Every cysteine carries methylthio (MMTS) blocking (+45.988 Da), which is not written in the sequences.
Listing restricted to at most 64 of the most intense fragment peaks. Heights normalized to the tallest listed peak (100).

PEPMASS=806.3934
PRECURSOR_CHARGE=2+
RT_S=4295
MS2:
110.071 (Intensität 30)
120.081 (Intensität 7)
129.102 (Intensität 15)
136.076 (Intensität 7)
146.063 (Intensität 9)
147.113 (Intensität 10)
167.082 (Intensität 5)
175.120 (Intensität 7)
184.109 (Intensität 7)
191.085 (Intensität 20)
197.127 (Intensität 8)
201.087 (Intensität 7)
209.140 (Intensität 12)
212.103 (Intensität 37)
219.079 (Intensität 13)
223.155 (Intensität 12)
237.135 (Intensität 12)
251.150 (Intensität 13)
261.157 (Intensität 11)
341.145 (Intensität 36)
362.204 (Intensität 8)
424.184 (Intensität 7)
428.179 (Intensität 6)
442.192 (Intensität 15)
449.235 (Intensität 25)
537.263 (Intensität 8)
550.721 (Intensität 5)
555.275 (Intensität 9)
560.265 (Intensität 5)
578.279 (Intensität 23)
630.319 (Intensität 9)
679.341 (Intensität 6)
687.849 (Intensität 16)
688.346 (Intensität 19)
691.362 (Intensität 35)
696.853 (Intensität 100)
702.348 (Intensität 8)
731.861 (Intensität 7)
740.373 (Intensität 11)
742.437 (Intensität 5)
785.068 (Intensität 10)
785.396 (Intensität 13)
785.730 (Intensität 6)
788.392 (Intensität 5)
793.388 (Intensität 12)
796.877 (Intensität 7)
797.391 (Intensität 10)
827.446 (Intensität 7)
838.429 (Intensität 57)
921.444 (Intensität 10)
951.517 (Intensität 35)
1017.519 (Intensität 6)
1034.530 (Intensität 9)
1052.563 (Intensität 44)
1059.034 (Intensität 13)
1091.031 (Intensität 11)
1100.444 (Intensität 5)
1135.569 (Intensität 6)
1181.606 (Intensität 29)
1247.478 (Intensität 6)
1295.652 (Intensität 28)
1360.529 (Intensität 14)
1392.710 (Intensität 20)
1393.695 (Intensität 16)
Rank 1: MSPNETLFLESTNK via the M+1 peak (90%)
PTMs: none | Formula: C69H111N17O25S | Share of listed intensity explained: 67% | Bond coverage: 13 of 13 | Order not shown by the fragments: none
Ion assignments: immonium F (120.08); y1-H2O (129.10); y1 (147.11); internal PN-CO (184.11); a2 (191.09); internal PN (212.10); b2 (219.08); y2 (261.16); internal PNE (341.15); y3 (362.20); internal SPNE (428.18); internal PNET (442.19); y4 (449.24); internal PNETL (555.28); y5-H2O (560.27); y5 (578.28); y12-H2O^2 (687.85); y12-NH3^2 (688.35); y6 (691.36); y12^2 (696.85); internal PNETLF (702.35); y13-NH3^2 (731.86); y13^2 (740.37); parent-H2O^2 (796.88); y7 (838.43); y8 (951.52); y9 (1052.56); y10 (1181.61); y11 (1295.65); y12 (1392.71)

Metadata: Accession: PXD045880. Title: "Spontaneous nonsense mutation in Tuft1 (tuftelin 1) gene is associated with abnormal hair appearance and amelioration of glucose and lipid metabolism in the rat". This one is from Rattus norvegicus. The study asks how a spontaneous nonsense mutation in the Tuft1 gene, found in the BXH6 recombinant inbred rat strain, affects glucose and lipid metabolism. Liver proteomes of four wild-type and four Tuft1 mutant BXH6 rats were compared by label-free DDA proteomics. Recorded for this sample: strain: BXH6 recombinant inbred; material: liver; genotype: Tuft1 nonsense mutant. Proteins were cut into peptides with trypsin. For these measurements the instrument was Orbitrap Exploris 480 and fragmentation was done by HCD.